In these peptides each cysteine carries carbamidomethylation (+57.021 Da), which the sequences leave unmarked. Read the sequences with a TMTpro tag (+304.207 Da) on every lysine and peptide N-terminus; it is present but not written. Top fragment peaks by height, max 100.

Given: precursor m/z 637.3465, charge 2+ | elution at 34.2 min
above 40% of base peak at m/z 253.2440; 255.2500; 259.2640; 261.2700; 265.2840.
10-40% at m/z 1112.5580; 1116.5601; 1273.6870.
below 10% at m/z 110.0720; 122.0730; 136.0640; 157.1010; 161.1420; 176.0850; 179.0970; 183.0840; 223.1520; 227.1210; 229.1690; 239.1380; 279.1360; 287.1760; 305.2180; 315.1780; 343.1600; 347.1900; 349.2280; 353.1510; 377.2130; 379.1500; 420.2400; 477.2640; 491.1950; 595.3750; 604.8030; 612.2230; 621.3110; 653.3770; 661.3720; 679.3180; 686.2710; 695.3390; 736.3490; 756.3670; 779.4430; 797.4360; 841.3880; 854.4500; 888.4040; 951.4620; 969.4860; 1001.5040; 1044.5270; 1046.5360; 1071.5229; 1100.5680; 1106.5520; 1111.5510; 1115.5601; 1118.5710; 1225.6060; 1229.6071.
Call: DGSDGSK (strong, 90%)
Precursor error: -1.8 ppm
Bond coverage: 4 of 6
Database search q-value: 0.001
Observed mass: 1272.678 Da
Annotation: 1273.69 prec; 797.44 y5; 679.32 b4; 736.35 b5; 854.45 y6; 347.19 y4-17(2+); 595.38 y3; 477.26 b2; 305.22 whole tag; 420.24 b1

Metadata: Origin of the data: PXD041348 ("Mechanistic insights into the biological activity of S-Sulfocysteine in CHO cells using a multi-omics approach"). This sample is of Cricetulus griseus origin. The sample: run type: fraction series; strain: CHO-K1 GS; material: cells; extract: tryptic peptides, high pH reversed-phase fraction; fraction: fraction 1. Cleavage enzyme: trypsin. Instrument = timsTOF Pro.